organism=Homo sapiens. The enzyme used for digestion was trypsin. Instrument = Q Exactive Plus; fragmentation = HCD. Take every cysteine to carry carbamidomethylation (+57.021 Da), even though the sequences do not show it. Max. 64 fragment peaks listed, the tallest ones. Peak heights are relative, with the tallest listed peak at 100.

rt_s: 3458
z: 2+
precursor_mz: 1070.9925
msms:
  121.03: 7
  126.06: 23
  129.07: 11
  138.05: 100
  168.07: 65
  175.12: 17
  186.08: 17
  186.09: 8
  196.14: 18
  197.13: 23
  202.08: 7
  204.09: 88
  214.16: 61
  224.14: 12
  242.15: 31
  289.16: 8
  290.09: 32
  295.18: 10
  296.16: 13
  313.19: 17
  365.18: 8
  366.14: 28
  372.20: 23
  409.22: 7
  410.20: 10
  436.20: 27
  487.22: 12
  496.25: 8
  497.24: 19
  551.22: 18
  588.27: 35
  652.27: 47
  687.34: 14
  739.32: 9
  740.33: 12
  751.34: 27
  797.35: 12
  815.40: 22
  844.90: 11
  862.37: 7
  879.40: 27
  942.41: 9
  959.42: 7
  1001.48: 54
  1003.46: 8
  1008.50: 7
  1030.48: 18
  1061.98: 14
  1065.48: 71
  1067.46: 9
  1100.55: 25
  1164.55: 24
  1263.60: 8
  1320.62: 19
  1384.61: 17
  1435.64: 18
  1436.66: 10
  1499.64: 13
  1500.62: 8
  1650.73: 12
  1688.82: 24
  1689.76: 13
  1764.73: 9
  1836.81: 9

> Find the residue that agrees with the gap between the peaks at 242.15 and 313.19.
A difference of 71.04 is observed; it matches alanine (A), residue mass 71.04.

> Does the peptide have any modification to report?
Reportable modification: yes; oxidation on M16.

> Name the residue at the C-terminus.
Arginine, R.

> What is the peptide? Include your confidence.
#1 QIANSQDGYVWQVTDM[Oxidation]NR (0.99)

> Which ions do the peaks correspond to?
y(1): 175.12
a(2): 214.16
b(2)-H2O: 224.14
b(2): 242.15
y(2): 289.16
b(3)-H2O: 295.18
b(3)-NH3: 296.16
b(3): 313.19
y(3)-CH4SO: 372.20
b(4)-H2O: 409.22
b(4)-NH3: 410.20
y(3): 436.20
y(4)-CH4SO: 487.22
b(5)-H2O: 496.25
b(5)-NH3: 497.24
y(4): 551.22
y(5)-CH4SO: 588.27
y(5): 652.27
y(6)-CH4SO: 687.34
y(6): 751.34
b(8)-NH3: 797.35
y(7)-CH4SO: 815.40
y(7)-NH3: 862.37
y(7): 879.40
b(9)-H2O: 959.42
y(8)-CH4SO: 1001.48
p-H2O++: 1061.98
y(8): 1065.48
y(9)-CH4SO: 1100.55
y(9): 1164.55
y(10)-CH4SO: 1263.60

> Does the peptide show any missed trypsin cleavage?
No, none.

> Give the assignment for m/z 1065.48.
Ion y(8) is the peak at m/z 1065.48: the last 8 residues (WQVTDMNR), charge 1+.

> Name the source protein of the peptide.
RNA-binding protein RO60 (RO60, P10155), residues 15 to 32.